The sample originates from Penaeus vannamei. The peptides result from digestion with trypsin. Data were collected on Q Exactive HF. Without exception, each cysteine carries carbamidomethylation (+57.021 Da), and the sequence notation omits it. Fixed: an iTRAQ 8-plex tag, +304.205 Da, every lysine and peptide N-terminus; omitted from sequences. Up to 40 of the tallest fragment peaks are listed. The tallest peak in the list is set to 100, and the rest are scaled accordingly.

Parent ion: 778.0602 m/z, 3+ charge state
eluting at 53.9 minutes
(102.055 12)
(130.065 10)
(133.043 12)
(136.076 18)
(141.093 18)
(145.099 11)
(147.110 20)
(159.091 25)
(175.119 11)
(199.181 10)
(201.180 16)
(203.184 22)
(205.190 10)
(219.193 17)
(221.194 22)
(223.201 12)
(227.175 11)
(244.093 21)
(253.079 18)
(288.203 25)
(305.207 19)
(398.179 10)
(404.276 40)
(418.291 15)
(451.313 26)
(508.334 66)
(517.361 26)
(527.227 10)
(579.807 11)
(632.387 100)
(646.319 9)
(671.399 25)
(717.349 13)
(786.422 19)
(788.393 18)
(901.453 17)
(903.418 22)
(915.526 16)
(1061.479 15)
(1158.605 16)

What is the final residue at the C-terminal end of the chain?
K = lysine.

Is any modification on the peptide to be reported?
Yes. On the peptide: deamidation on N11.

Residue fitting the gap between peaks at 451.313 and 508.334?
They sit 57.021 apart, and that matches glycine (G) (residue mass 57.021).

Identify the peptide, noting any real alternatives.
VLDPWNELCDN(+0.98)YGK
Confidence: 99%

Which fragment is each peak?
Imm-E 102.055
Imm-C(cam) 133.043
Imm-Y 136.076
Imm-W 159.091
internal NE 244.093
cleaved tag 305.207
internal PWN 398.179
b1 404.276
y1 451.313
y2 508.334
b2 517.361
b3 632.387
y3 671.399
y4 786.422
y5 901.453
b5 915.526
y6 1061.479
b7 1158.605

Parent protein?
Chitinase (C7M84_014271, A0A423STZ3), residues 97 to 110 (shared; other genes: 5).

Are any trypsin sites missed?
Zero missed sites.

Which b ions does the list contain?
b1, b2, b3, b5 and b7.